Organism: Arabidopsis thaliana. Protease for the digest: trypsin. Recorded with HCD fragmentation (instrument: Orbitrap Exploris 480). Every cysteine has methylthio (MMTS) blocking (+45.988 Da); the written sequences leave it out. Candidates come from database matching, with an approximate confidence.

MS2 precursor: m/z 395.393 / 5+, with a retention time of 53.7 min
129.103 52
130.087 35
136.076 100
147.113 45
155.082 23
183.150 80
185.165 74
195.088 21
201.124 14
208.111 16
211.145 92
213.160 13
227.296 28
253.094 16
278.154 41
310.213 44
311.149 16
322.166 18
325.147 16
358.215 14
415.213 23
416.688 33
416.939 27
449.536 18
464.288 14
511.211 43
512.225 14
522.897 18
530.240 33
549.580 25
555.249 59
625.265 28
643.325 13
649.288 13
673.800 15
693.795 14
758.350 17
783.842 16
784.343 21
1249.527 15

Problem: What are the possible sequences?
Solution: PLVPGYHGHEQDIDHMK
Match confidence: 99%

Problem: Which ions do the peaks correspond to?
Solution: y1 at 147.113 | y2 at 278.154 | y3 at 415.213 | y3^2 at 208.111 | y4 at 530.240 | y5 at 643.325 | y5^2 at 322.166 | y6 at 758.350 | y11^2 at 673.800 | y11^3 at 449.536 | y13^2 at 783.842 | y13^3 at 522.897 | y14^3 at 555.249 | b2 at 211.145 | b3 at 310.213 | b5 at 464.288 | y1-18 at 129.103 | y1-17 at 130.087 | y4-18 at 512.225 | a2 at 183.150 | int(PG) at 155.082 | int(LV-28) at 185.165 | int(HG) at 195.088 | int(LV) at 213.160 | int(DH) at 253.094 | int(PGYHGH) at 649.288 | immonium Y at 136.076 | y13^2 isotope at 784.343